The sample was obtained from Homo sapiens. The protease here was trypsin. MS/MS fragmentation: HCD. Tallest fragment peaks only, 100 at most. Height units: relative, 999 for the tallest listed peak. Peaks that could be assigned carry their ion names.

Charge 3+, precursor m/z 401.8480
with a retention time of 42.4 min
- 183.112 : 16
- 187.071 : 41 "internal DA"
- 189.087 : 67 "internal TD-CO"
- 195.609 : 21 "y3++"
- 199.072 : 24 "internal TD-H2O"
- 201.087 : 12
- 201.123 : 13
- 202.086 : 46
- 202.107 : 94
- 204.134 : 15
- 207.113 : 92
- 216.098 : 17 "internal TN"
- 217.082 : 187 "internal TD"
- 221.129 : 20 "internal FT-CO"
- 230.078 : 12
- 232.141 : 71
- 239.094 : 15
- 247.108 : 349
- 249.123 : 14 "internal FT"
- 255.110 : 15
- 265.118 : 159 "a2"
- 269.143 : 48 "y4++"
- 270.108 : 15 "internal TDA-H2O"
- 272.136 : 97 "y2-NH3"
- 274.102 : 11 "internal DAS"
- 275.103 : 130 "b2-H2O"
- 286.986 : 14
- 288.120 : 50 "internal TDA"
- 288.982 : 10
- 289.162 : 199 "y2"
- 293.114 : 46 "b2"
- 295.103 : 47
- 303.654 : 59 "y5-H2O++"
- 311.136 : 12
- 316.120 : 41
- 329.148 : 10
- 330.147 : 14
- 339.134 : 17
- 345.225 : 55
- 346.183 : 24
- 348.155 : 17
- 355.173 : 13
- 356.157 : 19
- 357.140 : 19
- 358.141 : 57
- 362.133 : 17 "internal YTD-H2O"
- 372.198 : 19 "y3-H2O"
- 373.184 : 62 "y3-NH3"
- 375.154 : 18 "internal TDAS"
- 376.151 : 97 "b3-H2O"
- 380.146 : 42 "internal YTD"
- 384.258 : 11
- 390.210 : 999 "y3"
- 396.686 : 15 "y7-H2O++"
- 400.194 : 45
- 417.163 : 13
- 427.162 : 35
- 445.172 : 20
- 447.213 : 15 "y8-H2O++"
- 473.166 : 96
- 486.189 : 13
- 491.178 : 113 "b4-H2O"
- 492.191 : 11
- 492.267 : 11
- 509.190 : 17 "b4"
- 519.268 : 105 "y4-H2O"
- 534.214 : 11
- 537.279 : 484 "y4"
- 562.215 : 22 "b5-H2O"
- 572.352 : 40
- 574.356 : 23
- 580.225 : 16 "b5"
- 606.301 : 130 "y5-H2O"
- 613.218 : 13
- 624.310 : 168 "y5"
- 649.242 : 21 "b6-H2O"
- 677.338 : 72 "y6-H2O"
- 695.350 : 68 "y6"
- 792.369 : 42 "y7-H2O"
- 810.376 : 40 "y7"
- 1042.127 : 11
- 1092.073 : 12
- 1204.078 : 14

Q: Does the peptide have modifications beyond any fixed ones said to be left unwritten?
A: The answer is no.

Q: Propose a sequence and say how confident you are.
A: EYTDASFTNR
Probability correct: 99%
Other contenders: n/a

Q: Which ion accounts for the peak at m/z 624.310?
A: Ion: y5. m/z: 624.310. Corresponds to the last 5 residues (SFTNR), charge 1+.

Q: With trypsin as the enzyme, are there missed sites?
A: None.

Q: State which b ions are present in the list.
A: b2, b4 and b5.

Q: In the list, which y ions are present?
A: y2, y3, y4, y5, y6 and y7.